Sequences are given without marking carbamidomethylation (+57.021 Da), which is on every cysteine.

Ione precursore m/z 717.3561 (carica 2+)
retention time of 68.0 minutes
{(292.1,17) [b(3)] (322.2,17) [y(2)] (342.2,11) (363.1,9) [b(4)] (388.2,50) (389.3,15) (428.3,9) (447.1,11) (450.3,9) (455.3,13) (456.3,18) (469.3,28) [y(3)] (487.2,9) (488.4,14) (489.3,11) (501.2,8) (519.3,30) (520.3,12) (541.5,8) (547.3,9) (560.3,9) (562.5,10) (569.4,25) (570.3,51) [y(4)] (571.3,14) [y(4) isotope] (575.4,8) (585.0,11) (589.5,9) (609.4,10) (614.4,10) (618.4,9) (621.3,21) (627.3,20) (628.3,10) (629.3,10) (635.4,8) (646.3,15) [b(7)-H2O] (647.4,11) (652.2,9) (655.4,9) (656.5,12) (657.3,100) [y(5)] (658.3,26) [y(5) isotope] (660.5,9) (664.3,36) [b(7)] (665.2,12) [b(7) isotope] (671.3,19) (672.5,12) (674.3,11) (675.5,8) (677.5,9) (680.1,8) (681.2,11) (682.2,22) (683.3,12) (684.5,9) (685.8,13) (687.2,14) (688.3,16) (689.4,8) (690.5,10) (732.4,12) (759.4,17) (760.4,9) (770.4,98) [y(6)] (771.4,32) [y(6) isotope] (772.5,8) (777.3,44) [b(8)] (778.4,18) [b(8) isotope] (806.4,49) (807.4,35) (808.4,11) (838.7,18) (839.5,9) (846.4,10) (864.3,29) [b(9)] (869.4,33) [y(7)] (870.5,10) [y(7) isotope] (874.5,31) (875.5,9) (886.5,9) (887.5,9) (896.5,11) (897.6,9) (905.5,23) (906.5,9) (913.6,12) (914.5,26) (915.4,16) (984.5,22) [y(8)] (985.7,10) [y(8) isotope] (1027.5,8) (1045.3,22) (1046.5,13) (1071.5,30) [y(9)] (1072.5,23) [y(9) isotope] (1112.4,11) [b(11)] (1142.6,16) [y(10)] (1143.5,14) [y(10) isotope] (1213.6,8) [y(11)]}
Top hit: GYAASDVISTFFR (confidence 99%)
Modified residues: none
Molecular formula: C66H96N16O20
Theoretical neutral mass: 1432.6987 Da
Bonds covered: 10 of 12
Observed mass: 1432.698 Da
Order taken from the database: G1-Y2, F12-R13

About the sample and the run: The origin of the sample is Trypanosoma cruzi Dm28c. Recorded for this sample: strain: Dm28c; treatment: pull-down bait TcSub2. Digestion was done with trypsin. Mass spectrometer: LTQ Orbitrap XL ETD. Fragment tolerance: 0.5 m/z.